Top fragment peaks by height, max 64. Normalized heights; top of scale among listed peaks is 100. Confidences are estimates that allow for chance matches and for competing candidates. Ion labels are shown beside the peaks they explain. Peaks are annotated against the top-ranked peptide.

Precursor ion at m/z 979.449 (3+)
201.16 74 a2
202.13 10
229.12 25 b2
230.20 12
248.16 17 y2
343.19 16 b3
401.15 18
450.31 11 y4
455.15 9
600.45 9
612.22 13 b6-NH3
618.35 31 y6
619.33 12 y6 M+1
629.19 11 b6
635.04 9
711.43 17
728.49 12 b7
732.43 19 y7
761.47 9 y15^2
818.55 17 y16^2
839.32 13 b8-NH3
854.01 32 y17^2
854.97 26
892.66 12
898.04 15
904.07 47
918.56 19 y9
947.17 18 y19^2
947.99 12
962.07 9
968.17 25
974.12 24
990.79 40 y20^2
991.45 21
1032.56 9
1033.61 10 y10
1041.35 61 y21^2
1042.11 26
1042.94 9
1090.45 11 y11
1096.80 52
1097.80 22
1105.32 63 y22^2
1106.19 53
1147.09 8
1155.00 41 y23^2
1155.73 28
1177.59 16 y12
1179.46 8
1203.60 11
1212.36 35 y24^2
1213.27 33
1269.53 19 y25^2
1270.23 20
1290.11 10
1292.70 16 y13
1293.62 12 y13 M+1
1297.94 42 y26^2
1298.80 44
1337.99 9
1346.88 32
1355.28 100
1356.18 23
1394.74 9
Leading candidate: DINGNDVQTSSVANKTDSGDSVNPASDTK, probability 99%
PTMs: none
Calculated monoisotopic mass: 2935.3279 Da
Cleavages seen: 21 of 28
From protein: Peptidase M23 (Ccel_2548, B8I6B1)
Protein positions: 94-122
Precursor neutral mass: 2935.325 Da

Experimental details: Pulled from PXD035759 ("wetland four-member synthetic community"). Conditions of this sample: organism: Ruminiclostridium cellulolyticum + Desulfovibrio vulgaris + Methanospirillum hungatei + Methanosaeta concilii; strain: H10 + Hildenborough + JF-1 + GP6; material: cells (quad-culture cell pellet); medium: modified VM medium with 10 g/L cellulose. The proteins were cleaved with trypsin. The instrument in this experiment was LTQ Orbitrap Elite; ions were fragmented by HCD. Low-resolution MS/MS; allow 0.5 m/z on fragment masses.